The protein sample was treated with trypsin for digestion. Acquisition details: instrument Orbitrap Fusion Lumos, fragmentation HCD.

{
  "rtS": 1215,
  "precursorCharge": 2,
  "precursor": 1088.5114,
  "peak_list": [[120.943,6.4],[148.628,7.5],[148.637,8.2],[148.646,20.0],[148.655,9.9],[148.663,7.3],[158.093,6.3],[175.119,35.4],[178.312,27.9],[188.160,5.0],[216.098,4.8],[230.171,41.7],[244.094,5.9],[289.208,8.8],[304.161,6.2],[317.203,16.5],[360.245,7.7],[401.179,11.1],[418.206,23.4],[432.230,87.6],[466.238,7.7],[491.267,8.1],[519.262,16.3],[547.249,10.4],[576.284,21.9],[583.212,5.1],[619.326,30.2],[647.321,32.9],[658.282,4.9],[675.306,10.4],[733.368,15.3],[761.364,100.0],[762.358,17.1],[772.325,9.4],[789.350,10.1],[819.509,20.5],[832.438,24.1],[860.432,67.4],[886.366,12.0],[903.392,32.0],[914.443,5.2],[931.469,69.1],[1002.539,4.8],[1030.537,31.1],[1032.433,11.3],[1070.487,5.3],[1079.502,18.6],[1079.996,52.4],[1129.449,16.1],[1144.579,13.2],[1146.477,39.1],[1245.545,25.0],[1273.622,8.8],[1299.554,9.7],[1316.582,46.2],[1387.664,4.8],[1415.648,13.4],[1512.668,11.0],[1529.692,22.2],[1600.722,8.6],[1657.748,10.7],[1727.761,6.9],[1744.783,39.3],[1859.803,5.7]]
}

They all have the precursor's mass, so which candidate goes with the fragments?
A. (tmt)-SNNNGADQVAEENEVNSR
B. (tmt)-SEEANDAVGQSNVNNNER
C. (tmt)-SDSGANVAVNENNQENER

Best fit: C
Tally of matched b and y ions: 3 for A, 5 for B and 29 for C.

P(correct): 99%
Fragment annotation: {"y1-17": 158.093, "y1": 175.119, "int. SGA": 216.098, "whole tag": 230.171, "int. NE": 244.094, "a1": 289.208, "y2": 304.161, "b1": 317.203, "y3-17": 401.179, "y3": 418.206, "b2": 432.230, "a3": 491.267, "b3": 519.262, "y4": 547.249, "b4": 576.284, "a5": 619.326, "b5": 647.321, "y5-17": 658.282, "y5": 675.306, "a6": 733.368, "b6": 761.364, "y6-17": 772.325, "y6": 789.350, "a7": 832.438, "b7": 860.432, "y7-17": 886.366, "y7": 903.392, "b8-17": 914.443, "b8": 931.469, "a9": 1002.539, "b9": 1030.537, "y8": 1032.433, "prec-18^2+": 1079.502, "prec-17^2+": 1079.996, "y9-17": 1129.449, "b10": 1144.579, "y9": 1146.477, "y10": 1245.545, "b11": 1273.622, "y11-17": 1299.554, "y11": 1316.582, "b12": 1387.664, "y12": 1415.648, "y13-17": 1512.668, "y13": 1529.692, "y14": 1600.722, "y15": 1657.748, "y16-17": 1727.761, "y16": 1744.783, "y17": 1859.803}